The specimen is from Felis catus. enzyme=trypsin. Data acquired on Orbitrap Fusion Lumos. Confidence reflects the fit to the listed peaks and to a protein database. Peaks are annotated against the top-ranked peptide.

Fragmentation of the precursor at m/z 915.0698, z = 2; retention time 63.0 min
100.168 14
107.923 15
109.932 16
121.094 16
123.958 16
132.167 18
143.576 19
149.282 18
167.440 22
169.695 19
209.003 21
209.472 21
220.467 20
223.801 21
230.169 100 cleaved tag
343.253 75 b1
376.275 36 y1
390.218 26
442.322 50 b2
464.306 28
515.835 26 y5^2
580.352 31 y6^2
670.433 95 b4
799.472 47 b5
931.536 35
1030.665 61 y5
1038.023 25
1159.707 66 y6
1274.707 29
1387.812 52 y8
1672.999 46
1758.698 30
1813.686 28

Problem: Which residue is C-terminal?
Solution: Lysine, written K.

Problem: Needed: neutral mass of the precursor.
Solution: A neutral mass of 1828.125 Da follows from (m/z − 1.00728) × 2.

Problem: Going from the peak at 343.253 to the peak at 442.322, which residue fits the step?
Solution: The separation is 99.069, consistent with valine (V) at residue mass 99.068.

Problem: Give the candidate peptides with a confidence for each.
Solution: [TMT6plex]-LVIDEPAK[TMT6plex]EK[TMT6plex]
ID confidence: firm

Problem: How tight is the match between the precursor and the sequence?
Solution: Calculated m/z 915.0712 implies an error of -1.5 ppm.

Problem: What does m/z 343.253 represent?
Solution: The peak at m/z 343.253 is b1: the first residue (L), charge 1+.